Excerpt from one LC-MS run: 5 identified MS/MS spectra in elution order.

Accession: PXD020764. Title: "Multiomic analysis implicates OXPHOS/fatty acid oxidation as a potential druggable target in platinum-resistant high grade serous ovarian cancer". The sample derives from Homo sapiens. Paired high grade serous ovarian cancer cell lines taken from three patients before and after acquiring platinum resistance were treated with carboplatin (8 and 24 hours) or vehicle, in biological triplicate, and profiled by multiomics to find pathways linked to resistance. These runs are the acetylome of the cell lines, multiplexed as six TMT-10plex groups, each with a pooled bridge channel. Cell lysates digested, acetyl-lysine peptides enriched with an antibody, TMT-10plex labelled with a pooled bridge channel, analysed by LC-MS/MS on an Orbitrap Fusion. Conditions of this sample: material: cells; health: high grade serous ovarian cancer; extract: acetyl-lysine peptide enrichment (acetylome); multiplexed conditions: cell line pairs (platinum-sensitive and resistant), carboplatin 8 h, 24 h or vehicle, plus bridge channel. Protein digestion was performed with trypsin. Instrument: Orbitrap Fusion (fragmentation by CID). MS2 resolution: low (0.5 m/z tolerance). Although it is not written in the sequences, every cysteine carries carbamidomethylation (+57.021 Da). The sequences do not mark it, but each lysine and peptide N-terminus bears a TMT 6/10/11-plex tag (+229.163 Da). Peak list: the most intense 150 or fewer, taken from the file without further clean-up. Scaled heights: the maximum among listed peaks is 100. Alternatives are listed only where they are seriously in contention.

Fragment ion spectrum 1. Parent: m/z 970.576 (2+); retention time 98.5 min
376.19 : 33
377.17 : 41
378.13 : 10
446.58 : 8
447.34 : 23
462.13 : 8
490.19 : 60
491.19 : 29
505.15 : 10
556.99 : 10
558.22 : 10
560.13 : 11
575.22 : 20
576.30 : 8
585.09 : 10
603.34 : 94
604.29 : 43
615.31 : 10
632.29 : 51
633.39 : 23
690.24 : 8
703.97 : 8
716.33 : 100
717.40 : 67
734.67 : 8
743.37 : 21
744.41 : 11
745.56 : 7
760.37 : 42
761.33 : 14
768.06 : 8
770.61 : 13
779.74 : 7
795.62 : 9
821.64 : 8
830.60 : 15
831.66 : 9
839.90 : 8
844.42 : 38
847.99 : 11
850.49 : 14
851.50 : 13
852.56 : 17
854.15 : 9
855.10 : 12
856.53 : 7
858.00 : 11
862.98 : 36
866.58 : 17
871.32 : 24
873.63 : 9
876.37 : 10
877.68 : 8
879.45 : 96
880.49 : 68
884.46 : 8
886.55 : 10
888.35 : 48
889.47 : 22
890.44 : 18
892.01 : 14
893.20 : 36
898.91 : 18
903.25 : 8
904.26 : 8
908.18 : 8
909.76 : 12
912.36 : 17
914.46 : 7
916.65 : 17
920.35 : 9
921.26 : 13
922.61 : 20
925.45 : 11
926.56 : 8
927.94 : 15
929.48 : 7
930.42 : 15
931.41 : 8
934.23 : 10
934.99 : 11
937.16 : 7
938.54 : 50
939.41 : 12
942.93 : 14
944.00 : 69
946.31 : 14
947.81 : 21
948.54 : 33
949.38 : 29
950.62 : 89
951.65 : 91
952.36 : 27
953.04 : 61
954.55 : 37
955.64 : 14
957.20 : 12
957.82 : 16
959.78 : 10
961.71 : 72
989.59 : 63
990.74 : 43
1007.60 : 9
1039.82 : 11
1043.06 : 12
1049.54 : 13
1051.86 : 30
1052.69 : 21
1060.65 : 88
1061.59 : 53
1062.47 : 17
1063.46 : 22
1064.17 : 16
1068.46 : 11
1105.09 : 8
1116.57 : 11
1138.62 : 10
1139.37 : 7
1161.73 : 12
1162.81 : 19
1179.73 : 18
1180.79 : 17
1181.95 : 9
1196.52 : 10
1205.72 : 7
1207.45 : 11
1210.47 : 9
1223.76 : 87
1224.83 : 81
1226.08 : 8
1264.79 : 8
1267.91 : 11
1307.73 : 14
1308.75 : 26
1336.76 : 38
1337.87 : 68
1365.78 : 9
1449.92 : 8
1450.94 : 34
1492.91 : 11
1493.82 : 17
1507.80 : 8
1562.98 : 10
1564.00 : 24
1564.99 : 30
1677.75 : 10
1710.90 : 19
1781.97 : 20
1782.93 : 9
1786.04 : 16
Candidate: FLLLYATQQGQAK at M+1, 99%
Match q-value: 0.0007
Precursor neutral mass: 1939.137 Da (M+1 peak)
Fragment matches: 376.19 -> y1 +K | 447.34 -> y2 +A | 575.22 -> y3 +Q | 632.29 -> y4 +G | 760.37 -> y5 +Q | 888.35 -> y6 +Q | 989.59 -> y7 +T | 1060.65 -> y8 +A | 1223.76 -> y9 +Y | 1336.76 -> y10 +L | 1449.92 -> y11 +L | 1562.98 -> y12 +L | 377.17 -> b1 +F | 490.19 -> b2 +L | 603.34 -> b3 +L | 716.33 -> b4 +L | 879.45 -> b5 +Y | 950.62 -> b6 +A | 1179.73 -> b8 +TQ | 1307.73 -> b9 +Q | 1492.91 -> b11 +GQ | 1564.00 -> b12 +A | 615.31 -> y4-17 | 743.37 -> y5-17 | 1205.72 -> y9-18 | 462.13 -> a2 | 378.13 -> b1 13C | 576.30 -> y3 13C | 604.29 -> b3 13C | 633.39 -> y4 13C | 744.41 -> y5-17 13C | 761.33 -> y5 13C | 880.49 -> b5 13C | 889.47 -> y6 13C | 990.74 -> y7 13C | 1061.59 -> y8 13C | 1224.83 -> y9 13C

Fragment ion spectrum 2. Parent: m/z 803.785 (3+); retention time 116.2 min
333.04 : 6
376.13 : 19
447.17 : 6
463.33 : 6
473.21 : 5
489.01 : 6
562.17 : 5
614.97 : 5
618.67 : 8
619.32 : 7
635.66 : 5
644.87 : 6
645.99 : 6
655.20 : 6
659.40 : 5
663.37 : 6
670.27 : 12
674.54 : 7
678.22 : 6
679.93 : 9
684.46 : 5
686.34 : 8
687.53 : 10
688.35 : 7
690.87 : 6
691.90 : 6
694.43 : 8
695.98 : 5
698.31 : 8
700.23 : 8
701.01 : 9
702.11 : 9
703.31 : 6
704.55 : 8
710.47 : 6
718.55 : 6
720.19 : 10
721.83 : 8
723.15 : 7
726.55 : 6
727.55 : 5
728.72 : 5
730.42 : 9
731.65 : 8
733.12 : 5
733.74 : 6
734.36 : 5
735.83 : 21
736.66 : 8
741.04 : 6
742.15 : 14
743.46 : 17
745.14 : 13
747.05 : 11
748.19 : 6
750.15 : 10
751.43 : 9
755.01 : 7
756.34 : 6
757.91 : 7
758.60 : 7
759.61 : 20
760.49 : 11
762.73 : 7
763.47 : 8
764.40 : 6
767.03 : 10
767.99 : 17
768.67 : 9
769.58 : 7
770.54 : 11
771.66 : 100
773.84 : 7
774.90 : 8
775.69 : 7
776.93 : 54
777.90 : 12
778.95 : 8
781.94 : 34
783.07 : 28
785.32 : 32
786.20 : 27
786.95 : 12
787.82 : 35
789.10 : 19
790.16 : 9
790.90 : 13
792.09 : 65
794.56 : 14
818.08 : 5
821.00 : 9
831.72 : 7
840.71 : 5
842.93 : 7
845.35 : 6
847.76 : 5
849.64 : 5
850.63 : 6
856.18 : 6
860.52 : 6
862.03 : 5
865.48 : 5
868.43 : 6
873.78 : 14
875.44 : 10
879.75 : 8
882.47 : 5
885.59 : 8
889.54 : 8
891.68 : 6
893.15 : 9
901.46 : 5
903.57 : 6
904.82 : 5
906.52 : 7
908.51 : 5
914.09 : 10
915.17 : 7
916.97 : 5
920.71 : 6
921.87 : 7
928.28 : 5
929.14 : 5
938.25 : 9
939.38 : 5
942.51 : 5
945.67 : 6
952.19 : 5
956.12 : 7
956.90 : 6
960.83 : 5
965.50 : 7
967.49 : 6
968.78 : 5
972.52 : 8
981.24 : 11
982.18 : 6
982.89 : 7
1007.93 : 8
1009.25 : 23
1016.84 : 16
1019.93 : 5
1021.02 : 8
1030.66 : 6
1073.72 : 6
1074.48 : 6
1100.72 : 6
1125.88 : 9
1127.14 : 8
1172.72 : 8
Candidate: QAPFLVTLHYAFQTDAK at M+1, 98%
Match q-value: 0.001
Precursor neutral mass: 2408.333 Da (M+1 peak)
Fragment matches: 376.13 -> y1 +K | 447.17 -> y2 +A | 562.17 -> y3 +D | 938.25 -> y6 +FQT | 1009.25 -> y7 +A | 735.83 -> b11^2 | 873.78 -> b13^2 +FQ | 939.38 -> y6 13C

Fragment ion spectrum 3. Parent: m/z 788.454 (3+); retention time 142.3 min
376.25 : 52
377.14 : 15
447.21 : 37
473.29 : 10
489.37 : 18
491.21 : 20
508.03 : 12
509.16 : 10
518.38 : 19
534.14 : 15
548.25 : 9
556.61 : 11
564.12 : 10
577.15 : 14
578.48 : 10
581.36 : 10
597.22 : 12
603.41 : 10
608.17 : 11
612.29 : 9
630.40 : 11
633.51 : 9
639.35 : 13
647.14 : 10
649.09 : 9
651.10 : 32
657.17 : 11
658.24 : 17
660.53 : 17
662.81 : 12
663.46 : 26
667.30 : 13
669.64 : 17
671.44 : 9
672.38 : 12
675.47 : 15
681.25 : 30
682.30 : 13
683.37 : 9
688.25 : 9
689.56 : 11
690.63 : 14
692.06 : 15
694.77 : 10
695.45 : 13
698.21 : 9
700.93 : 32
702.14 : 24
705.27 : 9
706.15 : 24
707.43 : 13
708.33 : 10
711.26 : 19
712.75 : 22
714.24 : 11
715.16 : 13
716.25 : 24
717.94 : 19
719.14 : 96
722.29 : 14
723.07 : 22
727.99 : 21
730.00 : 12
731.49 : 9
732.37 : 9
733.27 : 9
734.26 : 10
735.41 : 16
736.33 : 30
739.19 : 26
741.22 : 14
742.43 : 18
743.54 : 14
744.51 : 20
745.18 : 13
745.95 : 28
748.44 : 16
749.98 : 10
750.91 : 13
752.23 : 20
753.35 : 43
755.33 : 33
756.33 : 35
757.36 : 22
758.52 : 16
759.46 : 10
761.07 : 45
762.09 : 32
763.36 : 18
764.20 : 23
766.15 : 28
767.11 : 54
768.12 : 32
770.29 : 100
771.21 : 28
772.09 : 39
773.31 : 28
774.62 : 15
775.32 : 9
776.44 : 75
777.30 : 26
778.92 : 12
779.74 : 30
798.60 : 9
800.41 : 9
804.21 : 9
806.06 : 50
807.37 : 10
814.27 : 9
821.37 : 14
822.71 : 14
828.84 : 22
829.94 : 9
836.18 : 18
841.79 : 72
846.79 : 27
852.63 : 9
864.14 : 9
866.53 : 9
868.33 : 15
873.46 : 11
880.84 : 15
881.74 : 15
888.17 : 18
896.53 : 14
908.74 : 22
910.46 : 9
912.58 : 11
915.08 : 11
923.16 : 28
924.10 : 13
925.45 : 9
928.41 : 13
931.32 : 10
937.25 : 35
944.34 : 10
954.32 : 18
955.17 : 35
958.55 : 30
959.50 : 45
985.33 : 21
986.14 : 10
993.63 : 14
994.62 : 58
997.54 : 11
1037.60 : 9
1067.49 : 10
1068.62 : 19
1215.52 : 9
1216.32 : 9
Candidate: GFSYLVTGVTTVGVAYAAK at M+1, 90%
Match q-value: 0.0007
Precursor neutral mass: 2362.340 Da (M+1 peak)
Fragment matches: 376.25 -> y1 +K | 447.21 -> y2 +A | 518.38 -> y3 +A | 681.25 -> y4 +Y | 752.23 -> y5 +A | 896.53 -> b6 | 997.54 -> b7 +T | 727.99 -> b12^2 | 756.33 -> b13^2 +G | 806.06 -> b14^2 +V | 841.79 -> b15^2 +A | 923.16 -> b16^2 +Y | 958.55 -> b17^2 +A | 377.14 -> y1 13C | 682.30 -> y4 13C

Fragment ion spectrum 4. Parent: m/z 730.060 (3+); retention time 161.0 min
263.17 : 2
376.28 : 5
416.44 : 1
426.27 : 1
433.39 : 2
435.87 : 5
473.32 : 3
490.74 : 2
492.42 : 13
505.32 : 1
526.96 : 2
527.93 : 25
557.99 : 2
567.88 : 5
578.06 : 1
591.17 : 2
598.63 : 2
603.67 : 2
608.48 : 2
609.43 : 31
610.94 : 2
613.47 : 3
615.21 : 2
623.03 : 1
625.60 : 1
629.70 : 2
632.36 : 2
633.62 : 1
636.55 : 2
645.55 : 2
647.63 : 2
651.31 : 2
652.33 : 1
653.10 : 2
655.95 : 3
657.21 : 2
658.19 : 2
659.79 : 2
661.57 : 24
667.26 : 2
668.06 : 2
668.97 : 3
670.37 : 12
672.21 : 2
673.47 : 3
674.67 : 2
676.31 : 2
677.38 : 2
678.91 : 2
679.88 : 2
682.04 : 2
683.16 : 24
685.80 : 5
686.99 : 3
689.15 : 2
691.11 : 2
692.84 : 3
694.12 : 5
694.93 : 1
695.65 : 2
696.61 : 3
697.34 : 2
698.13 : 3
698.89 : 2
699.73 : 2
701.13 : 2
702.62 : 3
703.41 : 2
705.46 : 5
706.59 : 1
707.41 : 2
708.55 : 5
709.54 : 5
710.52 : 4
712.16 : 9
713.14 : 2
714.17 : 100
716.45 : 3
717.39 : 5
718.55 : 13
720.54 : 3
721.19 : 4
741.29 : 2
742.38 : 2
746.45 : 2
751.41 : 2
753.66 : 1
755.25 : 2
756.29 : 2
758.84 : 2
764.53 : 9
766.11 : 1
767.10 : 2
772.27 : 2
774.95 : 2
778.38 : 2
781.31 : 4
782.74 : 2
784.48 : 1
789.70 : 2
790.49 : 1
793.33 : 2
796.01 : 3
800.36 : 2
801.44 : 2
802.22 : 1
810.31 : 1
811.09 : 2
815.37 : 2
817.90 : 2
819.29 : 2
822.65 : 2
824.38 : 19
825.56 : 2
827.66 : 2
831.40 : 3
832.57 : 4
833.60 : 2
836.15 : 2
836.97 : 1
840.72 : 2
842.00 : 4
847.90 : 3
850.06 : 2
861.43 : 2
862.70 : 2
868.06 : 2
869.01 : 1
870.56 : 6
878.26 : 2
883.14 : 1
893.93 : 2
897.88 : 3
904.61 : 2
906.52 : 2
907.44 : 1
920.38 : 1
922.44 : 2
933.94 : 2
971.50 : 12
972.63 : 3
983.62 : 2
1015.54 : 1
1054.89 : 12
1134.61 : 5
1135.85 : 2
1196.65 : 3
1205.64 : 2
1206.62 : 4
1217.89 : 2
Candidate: IGVNQELAYFYPELFR, 90%
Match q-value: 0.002
Precursor neutral mass: 2187.158 Da
Cleavage: one end was not made by the enzyme
Fragment matches: 661.57 -> y5 | 824.38 -> y6 +Y | 971.50 -> y7 +F | 1134.61 -> y8 +Y | 567.88 -> y8^2 | 613.47 -> b4 | 870.56 -> b6 +QE | 983.62 -> b7 +L | 492.42 -> b7^2 | 1054.89 -> b8 +A | 527.93 -> b8^2 | 609.43 -> b9^2 +Y | 683.16 -> b10^2 +F | 764.53 -> b11^2 +Y | 825.56 -> y6 13C | 972.63 -> y7 13C

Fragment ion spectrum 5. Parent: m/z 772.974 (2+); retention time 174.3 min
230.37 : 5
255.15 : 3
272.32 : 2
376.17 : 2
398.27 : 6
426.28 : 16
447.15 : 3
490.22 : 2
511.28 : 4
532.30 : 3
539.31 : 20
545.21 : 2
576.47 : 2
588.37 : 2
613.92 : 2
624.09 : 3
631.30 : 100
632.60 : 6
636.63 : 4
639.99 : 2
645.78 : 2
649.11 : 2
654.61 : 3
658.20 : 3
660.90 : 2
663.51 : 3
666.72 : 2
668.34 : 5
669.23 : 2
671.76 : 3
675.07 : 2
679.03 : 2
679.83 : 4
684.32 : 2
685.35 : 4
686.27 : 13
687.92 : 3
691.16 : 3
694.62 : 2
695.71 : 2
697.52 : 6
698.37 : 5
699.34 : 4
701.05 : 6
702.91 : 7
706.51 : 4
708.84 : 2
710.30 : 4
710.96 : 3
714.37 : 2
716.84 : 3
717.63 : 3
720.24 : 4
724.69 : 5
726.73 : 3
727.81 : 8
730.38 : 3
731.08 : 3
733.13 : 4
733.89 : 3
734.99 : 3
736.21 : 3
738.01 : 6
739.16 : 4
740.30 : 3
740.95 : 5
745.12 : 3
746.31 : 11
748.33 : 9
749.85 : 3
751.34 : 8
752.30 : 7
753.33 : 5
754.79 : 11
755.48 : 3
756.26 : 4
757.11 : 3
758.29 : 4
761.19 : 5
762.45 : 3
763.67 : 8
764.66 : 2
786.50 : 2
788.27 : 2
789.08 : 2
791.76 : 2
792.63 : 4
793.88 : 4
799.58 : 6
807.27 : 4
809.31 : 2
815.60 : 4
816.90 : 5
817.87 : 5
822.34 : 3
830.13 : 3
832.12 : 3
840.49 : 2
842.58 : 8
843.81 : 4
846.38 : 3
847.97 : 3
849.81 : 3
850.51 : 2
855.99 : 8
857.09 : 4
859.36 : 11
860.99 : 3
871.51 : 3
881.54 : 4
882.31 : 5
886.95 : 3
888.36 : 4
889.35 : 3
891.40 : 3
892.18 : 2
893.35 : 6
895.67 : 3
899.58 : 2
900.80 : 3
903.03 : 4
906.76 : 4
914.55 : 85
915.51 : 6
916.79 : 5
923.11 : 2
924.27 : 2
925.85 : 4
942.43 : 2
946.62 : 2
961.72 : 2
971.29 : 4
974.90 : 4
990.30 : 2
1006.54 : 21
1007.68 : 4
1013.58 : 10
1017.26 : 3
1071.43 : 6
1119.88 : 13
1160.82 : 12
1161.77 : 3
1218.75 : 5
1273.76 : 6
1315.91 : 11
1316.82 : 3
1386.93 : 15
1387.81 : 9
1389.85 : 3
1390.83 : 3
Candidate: PVIFLDVFLPR, 99%
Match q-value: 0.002
Precursor neutral mass: 1543.933 Da
Fragment matches: 532.30 -> y4 | 631.30 -> y5 +V | 746.31 -> y6 +D | 859.36 -> y7 +L | 1006.54 -> y8 +F | 1218.75 -> y10 +VI | 426.28 -> b2 +PV | 539.31 -> b3 +I | 686.27 -> b4 +F | 799.58 -> b5 +L | 914.55 -> b6 +D | 1013.58 -> b7 +V | 1160.82 -> b8 +F | 1273.76 -> b9 +L | 255.15 -> y2-17 | 398.27 -> a2 | 915.51 -> b6 13C | 1007.68 -> y8 13C | 1161.77 -> b8 13C